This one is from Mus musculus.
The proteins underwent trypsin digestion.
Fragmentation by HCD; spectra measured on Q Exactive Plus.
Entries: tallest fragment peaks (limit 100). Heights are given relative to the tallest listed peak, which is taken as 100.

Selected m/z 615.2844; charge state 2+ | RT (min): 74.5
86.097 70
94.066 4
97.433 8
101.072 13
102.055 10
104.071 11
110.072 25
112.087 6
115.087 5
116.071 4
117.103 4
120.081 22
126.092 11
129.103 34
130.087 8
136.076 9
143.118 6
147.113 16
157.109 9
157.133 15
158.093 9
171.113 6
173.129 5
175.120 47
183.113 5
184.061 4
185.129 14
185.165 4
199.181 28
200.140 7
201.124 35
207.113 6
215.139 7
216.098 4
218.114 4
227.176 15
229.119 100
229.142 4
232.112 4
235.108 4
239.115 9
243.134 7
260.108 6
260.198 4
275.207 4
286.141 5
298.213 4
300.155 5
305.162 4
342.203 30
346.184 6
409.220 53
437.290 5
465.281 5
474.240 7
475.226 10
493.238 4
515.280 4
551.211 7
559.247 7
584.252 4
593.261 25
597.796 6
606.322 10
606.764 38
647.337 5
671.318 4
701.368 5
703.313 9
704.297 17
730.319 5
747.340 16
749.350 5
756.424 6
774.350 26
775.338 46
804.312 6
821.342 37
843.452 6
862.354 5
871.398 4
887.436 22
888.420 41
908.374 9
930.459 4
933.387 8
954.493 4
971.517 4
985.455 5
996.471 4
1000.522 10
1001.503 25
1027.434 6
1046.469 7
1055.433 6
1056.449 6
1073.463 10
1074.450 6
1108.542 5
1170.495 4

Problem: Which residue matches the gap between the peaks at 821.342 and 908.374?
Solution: The gap amounts to 87.032; the matching residue is serine (S) at residue mass 87.032.

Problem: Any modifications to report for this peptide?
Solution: Modifications to report: none.

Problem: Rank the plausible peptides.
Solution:
1) RGESEFDSFR (very high)

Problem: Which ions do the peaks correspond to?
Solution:
Imm-E: 102.055
Imm-R-17: 112.087
Imm-F: 120.081
y1-18: 157.109
y1-17: 158.093
y1: 175.120
y2-17: 305.162
y3: 409.220
b5: 559.247
p-17(2+): 606.764
y5: 671.318
b7-17: 804.312
b7: 821.342
b8: 908.374
b9: 1055.433
y9: 1073.463